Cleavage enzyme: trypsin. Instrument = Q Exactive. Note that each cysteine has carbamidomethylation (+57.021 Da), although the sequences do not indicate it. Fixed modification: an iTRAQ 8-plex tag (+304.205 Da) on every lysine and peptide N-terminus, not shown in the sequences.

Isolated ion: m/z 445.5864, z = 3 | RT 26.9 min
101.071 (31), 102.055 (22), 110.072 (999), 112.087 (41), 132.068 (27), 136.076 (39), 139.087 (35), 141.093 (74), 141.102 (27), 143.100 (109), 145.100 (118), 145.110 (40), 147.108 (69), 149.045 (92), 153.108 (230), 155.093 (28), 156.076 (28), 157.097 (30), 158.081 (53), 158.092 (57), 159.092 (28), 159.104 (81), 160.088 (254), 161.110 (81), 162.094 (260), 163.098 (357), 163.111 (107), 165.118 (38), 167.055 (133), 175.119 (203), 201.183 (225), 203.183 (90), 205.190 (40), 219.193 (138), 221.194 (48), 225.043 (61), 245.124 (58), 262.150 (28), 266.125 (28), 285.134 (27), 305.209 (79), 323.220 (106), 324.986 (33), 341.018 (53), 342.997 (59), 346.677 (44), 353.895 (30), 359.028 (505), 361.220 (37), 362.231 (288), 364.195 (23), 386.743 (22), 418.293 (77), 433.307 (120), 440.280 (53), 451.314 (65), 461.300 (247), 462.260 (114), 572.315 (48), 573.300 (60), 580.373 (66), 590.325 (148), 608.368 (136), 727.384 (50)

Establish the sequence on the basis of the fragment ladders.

The uncharged mass of the precursor at m/z 445.5864 (3+) is 1333.737 Da.

From the C-terminus, the y series, with water plus one proton (19.018) as its origin:
y1 175.119: +156.101 = R
y2 262.150: +87.031 = S
y3 361.220: +99.070 = V
y4 462.260: +101.040 = T
y5 590.325: +128.065 = Q
y6 727.384: +137.059 = H
From the last y ion to the intact peptide (MH+): 607.36 = a gap (could be F + R, or M(+15.99) + R, after taking off the terminal +304.21, in either order)

Take a proton (1.007) as the start and read the b series from the N-terminus:
b1 362.231: +361.224 = G with the terminal +304.21
b2 461.300: +99.069 = V
b3 608.368: +147.068 = F

Match = GVFHQTVSR, mass (calc.) = 1333.741 Da.

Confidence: near certain
Annotated peaks: 110.072 is imm. H; 362.231 is b1; 461.300 is b2; 175.119 is y1; 590.325 is y5; 608.368 is b3; 433.307 is a2; 462.260 is y4; 580.373 is a3; 573.300 is y5-17; 245.124 is y2-17; 158.092 is y1-17; 727.384 is y6; 572.315 is y5-18; 112.087 is imm. R-17; 361.220 is y3; 101.071 is imm. Q; 262.150 is y2; 364.195 is y6^2+